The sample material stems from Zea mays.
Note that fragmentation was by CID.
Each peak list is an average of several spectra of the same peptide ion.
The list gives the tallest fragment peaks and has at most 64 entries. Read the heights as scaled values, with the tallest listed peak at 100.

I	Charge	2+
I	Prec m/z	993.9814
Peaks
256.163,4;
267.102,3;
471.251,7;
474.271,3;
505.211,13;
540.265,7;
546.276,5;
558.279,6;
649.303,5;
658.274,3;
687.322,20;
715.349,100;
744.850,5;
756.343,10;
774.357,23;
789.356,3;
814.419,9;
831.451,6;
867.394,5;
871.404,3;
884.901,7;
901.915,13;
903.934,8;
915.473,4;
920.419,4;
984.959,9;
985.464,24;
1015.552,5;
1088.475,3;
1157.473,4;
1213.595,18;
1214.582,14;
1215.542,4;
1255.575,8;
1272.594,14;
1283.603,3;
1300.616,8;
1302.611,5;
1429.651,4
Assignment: LAAQSSESPSNTVPIHWY, probability 99%
Modifications: none
Elemental formula: C89H131N23O29
Monoisotopic mass: 1985.9483 Da
Matched intensity: 80%
Residues whose order the peaks leave open: L1-A2, Q4-S5, S10-N11, P14-I15, H16-Y18
Peaks accounted for: y5 (715.349); prec-17(2+) (985.464); b8 (774.357); b7 (687.322); y10 (1213.595); b13 (1272.594); y10 13C (1214.582); y3 (505.211); y16(2+) (901.915); b8-18 (756.343); y6 (814.419); prec-18(2+) (984.959); b13-17 (1255.575); y11 (1300.616); b6-18 (540.265); b5 (471.251); b6 (558.279); y7 (915.473); b3 (256.163); y12 (1429.651); b9 (871.404); y11-17 (1283.603)